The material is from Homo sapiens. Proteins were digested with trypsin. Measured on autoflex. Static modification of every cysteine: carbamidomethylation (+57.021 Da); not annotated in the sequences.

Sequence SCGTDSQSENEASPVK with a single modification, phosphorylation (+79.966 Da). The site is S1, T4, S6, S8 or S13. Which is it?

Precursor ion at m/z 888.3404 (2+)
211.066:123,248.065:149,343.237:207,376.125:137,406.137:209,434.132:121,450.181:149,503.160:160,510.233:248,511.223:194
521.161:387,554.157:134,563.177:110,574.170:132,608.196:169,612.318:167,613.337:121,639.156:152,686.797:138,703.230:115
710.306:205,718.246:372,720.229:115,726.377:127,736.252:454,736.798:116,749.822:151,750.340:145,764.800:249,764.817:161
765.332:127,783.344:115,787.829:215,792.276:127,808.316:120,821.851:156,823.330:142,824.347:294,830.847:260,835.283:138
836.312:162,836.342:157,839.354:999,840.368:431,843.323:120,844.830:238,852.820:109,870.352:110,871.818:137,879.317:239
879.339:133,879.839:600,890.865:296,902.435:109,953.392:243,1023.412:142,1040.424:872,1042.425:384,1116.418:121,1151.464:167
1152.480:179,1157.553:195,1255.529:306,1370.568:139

It is S13, and not S8, that fits y4 at 510.233, y7 at 824.347 and y8 at 953.392. Fits S13, not S6: b7 at 736.252, y7 at 824.347 and y9 at 1040.424. There is a fit between b5 at 521.161, b7 at 736.252 and y9 at 1040.424 and S13, and none between b5 at 521.161, b7 at 736.252 and y9 at 1040.424 and T4. The site turns out to be S13: SCGTDSQSENEAS(+79.97)PVK.

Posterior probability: 99%
Fragment matches: 343.24: y3; 406.14: b4; 434.13: CGTD internal; 503.16: b5-H2O; 510.23: y4; 521.16: b5; 608.20: b6; 710.31: y6; 718.25: b7-H2O; 726.38: y7-H3PO4; 736.25: b7; 764.82: y14^2; 824.35: y7; 836.31: y15-NH3^2; 839.35: precursor-H3PO4^2; 844.83: y15^2; 879.34: precursor-H2O^2; 879.84: precursor-NH3^2; 953.39: y8; 1023.41: y9-NH3; 1040.42: y9; 1151.46: y10-NH3; 1157.55: y11-H3PO4; 1255.53: y11; 1370.57: y12